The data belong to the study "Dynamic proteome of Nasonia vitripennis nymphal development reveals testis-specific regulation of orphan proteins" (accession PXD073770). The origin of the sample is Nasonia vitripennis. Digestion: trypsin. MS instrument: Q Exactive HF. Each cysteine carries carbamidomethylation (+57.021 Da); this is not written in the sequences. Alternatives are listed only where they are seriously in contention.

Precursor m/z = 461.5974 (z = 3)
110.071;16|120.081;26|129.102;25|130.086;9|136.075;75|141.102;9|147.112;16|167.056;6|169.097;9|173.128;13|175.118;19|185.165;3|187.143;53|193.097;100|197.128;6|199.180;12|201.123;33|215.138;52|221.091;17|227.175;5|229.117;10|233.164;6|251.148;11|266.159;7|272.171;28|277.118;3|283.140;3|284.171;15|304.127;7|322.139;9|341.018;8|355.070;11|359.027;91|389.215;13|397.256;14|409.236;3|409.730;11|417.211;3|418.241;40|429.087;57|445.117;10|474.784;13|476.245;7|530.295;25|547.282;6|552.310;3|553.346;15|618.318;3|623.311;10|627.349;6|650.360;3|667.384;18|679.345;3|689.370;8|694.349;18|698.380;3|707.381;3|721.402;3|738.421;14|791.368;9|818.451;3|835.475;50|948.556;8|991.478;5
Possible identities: {"GYTILPANGVLHK": "99%"}
Mods: none; Molecular formula: C64H103N17O17; Matched intensity: 63%; Taxon: Nasonia vitripennis; Measured neutral mass: 1381.770 Da; Residues the ladder does not order: G1-Y2, G9-V10
Annotation: {"147.11": "y(1)", "284.17": "y(2)", "397.26": "y(3)", "553.35": "y(5)", "667.38": "y(6)", "738.42": "y(7)", "835.48": "y(8)", "418.24": "y(8)^2", "948.56": "y(9)", "474.78": "y(9)^2", "221.09": "b(2)", "322.14": "b(3)", "129.10": "y(1)-H2O", "130.09": "y(1)-NH3", "266.16": "y(2)-H2O", "650.36": "y(6)-NH3", "721.40": "y(7)-NH3", "818.45": "y(8)-NH3", "409.73": "y(8)-NH3^2", "304.13": "b(3)-H2O", "417.21": "b(4)-H2O", "530.30": "b(5)-H2O", "627.35": "b(6)-H2O", "698.38": "b(7)-H2O", "193.10": "a(2)", "141.10": "internal-PA-CO", "169.10": "internal-PA", "187.14": "internal-TI-CO", "197.13": "internal-TI-H2O", "199.18": "internal-IL-CO", "215.14": "internal-TI", "227.18": "internal-IL", "251.15": "internal-LH", "283.14": "internal-PAN", "552.31": "internal-PANGVL", "110.07": "imm H", "136.08": "imm Y"}